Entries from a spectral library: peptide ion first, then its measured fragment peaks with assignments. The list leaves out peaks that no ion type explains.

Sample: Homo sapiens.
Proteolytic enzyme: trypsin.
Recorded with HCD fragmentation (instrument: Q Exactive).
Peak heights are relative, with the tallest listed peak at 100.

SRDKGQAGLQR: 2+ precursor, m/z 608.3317
112.087 2 imm(R-17)
158.092 2 y1-17
175.119 30 y1
227.114 12 b2-17
244.141 12 b2
286.151 6 y2-17
303.177 2 y2
359.167 23 b3
429.251 2 y8^2
473.281 4 y4
487.261 2 b4
521.273 2 b10^2
544.318 6 y5
599.326 22 parent-18^2
599.817 100 parent-17^2
729.397 17 y7
743.378 5 b7
800.400 4 b8
857.493 29 y8
885.484 5 a9
913.483 8 b9
954.512 6 y9-18
955.501 4 y9-17
972.521 26 y9
1013.545 6 a10
1041.541 22 b10
Probability: 0.99

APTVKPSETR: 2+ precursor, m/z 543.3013
112.087 1 imm(R-17)
141.102 15 a2
169.097 16 b2
171.113 2 internal PT-28
175.119 9 y1
181.097 4 internal PT-18
199.107 5 internal PT
228.170 6 internal VK
252.134 16 b3-18
270.145 19 b3
276.166 27 y2
280.165 6 internal PTV-18
298.176 4 internal PTV
341.218 11 a4
351.202 10 b4-18
359.197 6 y6^2
369.212 9 b4
408.732 1 y7^2
426.271 3 internal PTVK
442.230 2 internal KPSE
450.250 6 y8-18^2
459.255 7 y8^2
492.241 2 y4
497.308 3 b5
498.776 4 y9-18^2
507.782 33 y9^2
534.295 11 parent-18^2
571.282 2 y5-18
572.265 3 y5-17
589.293 100 y5
699.376 2 y6-18
700.362 2 y6-17
717.387 47 y6
810.434 4 b8
816.455 28 y7
899.492 2 y8-18
917.503 38 y8
1014.553 4 y9
Probability: 0.99

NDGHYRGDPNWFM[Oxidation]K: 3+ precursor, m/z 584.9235
110.071 50 imm(H)
120.081 68 imm(F)
129.102 100 y1-18
130.086 30 y1-17
147.113 42 y1
159.092 55 imm(W)
202.082 22 a2
230.077 32 b2
230.150 26 y2-64
294.148 33 y2
377.218 16 y3-64
398.182 11 internal PNW
441.216 19 y3
449.674 36 b8-17^2
458.188 50 b8^2
492.219 26 internal YRGD
555.223 14 b10-17^2
563.297 13 y4-64
563.590 13 parent-64^3
563.735 32 b10^2
627.296 14 y4
633.306 23 y10-64^2
656.775 21 b11^2
665.305 19 y10^2
730.347 35 y12-64^2
762.344 21 y12^2
774.392 66 y6-64
838.390 56 y6
915.368 21 b8
1126.463 20 b10
Probability: 0.99

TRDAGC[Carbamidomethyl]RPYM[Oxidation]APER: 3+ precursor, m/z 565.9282
112.087 2 imm(R-17)
158.092 2 y1-17
175.119 13 y1
241.129 4 b2-17
258.156 2 b2
373.182 4 b3
384.187 2 y3-17
400.675 2 b7-17^2
401.213 2 y3
409.190 8 b7^2
449.203 1 b8-17^2
454.239 2 y4-18
472.251 3 y4
501.240 1 b5
539.251 4 b9^2
544.594 100 parent-64^3
555.288 3 y5-64
559.921 1 parent-18^3
560.256 2 parent-17^3
619.285 2 y5
630.299 6 y11-64^2
648.283 2 b11^2
661.270 1 b6
662.299 3 y11^2
687.813 8 y12-64^2
718.350 1 y6-64
719.812 4 y12^2
761.331 3 b13^2
800.344 3 b7-17
815.403 9 y7-64
879.401 3 y7
Probability: 0.99

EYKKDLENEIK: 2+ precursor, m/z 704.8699
102.055 4 a1
129.102 100 y1-18
130.086 15 y1-17
136.076 6 imm(Y)
147.113 30 y1
242.186 3 y2-18
244.093 5 internal EN
257.197 6 internal KK
260.197 24 y2
265.118 22 a2
275.102 3 b2-18
292.165 6 internal YK
293.113 3 b2
358.161 3 internal DLE
371.228 3 y3-18
372.224 5 internal KKD
403.198 3 b3-18
486.257 4 y4-17
494.768 3 y8^2
503.282 11 y4
531.292 6 b4-18
550.303 4 y9-17^2
558.816 27 y9^2
566.268 8 b9-18^2
575.274 4 b9^2
622.811 3 b10-18^2
632.324 8 y5
640.347 13 y10^2
646.319 7 b5-18
664.329 3 b5
695.863 64 parent-18^2
745.408 16 y6
759.403 4 b6-18
842.425 7 y7-18
843.415 4 y7-17
860.434 45 y7
888.444 6 b7-18
906.455 4 b7
970.519 8 y8-18
971.509 5 y8-17
988.529 50 y8
1002.492 3 b8-18
1020.501 3 b8
1116.626 12 y9
1131.530 12 b9-18
1149.541 11 b9
1244.616 6 b10-18
1262.625 5 b10
Probability: 0.99

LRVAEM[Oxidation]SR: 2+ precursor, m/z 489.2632
112.087 2 imm(R-17)
158.092 3 y1-17
175.119 9 y1
245.125 2 y2-17
253.166 8 b2-17
270.192 2 b2
341.265 2 a3
345.188 2 y3-64
457.263 100 parent-64^2
480.258 3 parent-18^2
480.751 2 parent-17^2
541.345 4 a5
545.267 3 y5-64
569.340 4 b5
609.264 3 y5
644.334 7 y6-64
652.375 2 b6-64
708.332 4 y6
716.374 2 b6
739.411 2 b7-64
Probability: 0.99